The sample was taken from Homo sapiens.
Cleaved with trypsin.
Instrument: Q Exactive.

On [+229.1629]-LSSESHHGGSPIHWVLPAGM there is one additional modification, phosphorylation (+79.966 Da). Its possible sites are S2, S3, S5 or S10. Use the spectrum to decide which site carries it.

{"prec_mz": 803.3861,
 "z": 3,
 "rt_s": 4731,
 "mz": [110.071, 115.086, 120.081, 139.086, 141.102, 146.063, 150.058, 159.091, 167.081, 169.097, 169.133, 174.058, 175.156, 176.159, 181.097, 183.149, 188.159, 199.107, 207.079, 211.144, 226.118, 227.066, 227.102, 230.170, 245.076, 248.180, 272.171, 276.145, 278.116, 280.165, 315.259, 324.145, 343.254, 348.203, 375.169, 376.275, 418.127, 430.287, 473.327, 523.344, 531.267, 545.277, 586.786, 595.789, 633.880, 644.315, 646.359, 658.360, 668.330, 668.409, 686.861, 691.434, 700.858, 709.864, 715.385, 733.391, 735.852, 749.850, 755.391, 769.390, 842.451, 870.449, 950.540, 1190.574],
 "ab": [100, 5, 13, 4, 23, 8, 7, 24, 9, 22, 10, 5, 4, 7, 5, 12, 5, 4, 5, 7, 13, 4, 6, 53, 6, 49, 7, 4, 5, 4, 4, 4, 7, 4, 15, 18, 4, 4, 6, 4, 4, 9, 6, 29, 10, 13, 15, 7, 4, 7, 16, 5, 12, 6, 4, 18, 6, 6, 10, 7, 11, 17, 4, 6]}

The site of modification is S10; the peptide is [+229.1629]-LSSESHHGGS[+79.9663]PIHWVLPAGM. It is S10, and not S5, that fits b5 at 733.391 and b6 at 870.449. Localization to S10 is in line with b4 at 646.359, b5 at 733.391 and b6 at 870.449; localization to S3 is not. Looking at b4 at 646.359, b5 at 733.391 and b6 at 870.449, the match is with S10, not with S2.

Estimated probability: 99%
Peak identities:
m/z 110.071: immonium H
m/z 141.102: int. PA-CO
m/z 150.058: y1
m/z 159.091: immonium W
m/z 169.097: int. PA
m/z 183.149: int. PI-CO
m/z 207.079: y2
m/z 211.144: int. PI
m/z 226.118: int. PAG
m/z 230.170: cleaved tag
m/z 278.116: y3
m/z 315.259: a1
m/z 324.145: int. HW
m/z 343.254: b1
m/z 348.203: int. PIH
m/z 375.169: y4
m/z 430.287: b2
m/z 595.789: b10-H3PO4^2+
m/z 644.315: b11-H3PO4^2+
m/z 646.359: b4
m/z 700.858: b12-H3PO4^2+
m/z 715.385: b5-H2O
m/z 733.391: b5
m/z 749.850: b12^2+
m/z 769.390: b13-H3PO4^2+
m/z 842.451: a6
m/z 870.449: b6
m/z 1190.574: b10-H3PO4